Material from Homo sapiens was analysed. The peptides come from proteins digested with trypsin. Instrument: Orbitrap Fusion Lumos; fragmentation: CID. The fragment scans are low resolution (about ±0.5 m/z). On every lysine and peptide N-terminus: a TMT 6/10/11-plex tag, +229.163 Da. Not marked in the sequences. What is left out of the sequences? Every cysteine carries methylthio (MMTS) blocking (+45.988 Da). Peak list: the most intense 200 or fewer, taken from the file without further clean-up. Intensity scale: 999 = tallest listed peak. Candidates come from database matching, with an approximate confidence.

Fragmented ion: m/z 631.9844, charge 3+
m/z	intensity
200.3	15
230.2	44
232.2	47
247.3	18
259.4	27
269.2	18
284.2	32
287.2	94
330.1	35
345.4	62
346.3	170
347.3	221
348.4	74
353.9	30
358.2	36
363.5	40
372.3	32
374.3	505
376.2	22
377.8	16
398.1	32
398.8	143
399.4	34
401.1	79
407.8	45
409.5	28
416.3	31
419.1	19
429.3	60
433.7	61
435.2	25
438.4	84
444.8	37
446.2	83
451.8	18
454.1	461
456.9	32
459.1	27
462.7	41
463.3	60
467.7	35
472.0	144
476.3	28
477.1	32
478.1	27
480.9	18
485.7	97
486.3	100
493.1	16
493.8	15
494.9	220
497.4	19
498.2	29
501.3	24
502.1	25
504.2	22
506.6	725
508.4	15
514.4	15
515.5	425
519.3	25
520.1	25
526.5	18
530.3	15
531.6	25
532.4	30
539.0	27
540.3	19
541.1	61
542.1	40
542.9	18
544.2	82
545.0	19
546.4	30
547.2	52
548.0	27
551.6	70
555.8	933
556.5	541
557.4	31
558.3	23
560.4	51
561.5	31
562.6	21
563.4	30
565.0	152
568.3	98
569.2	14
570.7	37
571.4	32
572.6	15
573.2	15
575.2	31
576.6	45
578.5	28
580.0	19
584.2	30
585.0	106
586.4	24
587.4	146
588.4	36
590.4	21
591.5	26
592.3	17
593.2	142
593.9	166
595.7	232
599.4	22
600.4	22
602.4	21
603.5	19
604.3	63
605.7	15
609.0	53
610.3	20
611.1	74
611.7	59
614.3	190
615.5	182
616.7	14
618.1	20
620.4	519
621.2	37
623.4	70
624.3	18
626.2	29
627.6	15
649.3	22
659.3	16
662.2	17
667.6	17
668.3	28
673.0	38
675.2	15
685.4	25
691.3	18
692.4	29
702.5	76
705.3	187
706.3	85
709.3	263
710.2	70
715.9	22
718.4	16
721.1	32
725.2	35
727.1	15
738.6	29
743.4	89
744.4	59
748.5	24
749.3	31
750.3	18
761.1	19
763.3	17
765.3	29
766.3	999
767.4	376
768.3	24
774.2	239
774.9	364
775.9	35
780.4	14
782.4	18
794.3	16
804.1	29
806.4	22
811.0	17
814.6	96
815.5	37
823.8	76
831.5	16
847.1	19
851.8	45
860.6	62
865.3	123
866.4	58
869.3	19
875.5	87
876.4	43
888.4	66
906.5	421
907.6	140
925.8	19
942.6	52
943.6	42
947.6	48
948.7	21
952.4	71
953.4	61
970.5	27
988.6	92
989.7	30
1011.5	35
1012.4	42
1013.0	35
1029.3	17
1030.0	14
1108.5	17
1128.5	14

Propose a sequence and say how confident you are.
1. EILGTAQSVGCNVDGR 0.99

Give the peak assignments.
y2 at 232.2 | y3 at 347.3 | y4 at 446.2 | b8-H2O²⁺ at 506.6 | b8²⁺ at 515.5 | b9-H2O²⁺ at 555.8 | b9²⁺ at 565.0 | b10²⁺ at 593.2 | a4 at 614.3 | y6 at 709.3 | y6 iso1 at 710.2 | b5 at 743.4 | y7 at 766.3 | y7 iso1 at 767.4 | b13²⁺ at 774.2 | b6 at 814.6 | b6 iso1 at 815.5 | y8 at 865.3 | y8 iso1 at 866.4 | b7 at 942.6 | y9 at 952.4